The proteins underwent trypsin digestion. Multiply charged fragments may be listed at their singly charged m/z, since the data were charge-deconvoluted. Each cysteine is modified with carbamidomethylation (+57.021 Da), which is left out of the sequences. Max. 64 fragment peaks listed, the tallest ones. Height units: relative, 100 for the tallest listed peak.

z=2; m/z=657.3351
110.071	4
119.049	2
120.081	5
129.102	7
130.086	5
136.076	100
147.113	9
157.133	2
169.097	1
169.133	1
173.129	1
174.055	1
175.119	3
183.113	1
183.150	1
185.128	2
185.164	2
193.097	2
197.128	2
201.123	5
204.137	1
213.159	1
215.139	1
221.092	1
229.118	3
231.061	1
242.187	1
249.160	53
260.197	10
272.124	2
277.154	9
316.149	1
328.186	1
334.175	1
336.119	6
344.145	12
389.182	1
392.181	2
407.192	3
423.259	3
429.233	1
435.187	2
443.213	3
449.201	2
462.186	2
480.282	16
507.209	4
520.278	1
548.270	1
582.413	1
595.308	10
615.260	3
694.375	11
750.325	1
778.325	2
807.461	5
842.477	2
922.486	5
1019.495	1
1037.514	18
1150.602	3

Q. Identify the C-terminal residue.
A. Residue: lysine (K).

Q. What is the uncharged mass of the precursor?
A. The expression (m/z − 1.00728) × 2 evaluates to 1312.656 Da.

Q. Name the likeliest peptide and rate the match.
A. YLDDIVDGYLK (firm, 99%)

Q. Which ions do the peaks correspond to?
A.
- y1-H2O+, 129.10
- y1-NH3+, 130.09
- Imm-Y, 136.08
- y1+, 147.11
- internal IV-CO, 185.16
- internal GY-CO, 193.10
- internal LD-CO, 201.12
- internal IV, 213.16
- internal GY, 221.09
- internal LD, 229.12
- internal DD, 231.06
- y2-H2O+, 242.19
- a2+, 249.16
- y2+, 260.20
- internal VDG, 272.12
- b2+, 277.15
- internal DIV, 328.19
- internal GYL, 334.18
- internal DGY, 336.12
- internal LDD, 344.15
- b3+, 392.18
- y3+, 423.26
- internal VDGY, 435.19
- internal DDIV, 443.21
- internal DGYL, 449.20
- y4+, 480.28
- b4+, 507.21
- y5+, 595.31
- y6+, 694.38
- y7+, 807.46
- y8+, 922.49
- y9-H2O+, 1019.50
- y9+, 1037.51
- y10+, 1150.60

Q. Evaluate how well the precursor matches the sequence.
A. Calc. m/z 657.3348, error +0.4 ppm.

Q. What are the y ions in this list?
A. y1, y2, y3, y4, y5, y6, y7, y8, y9 and y10.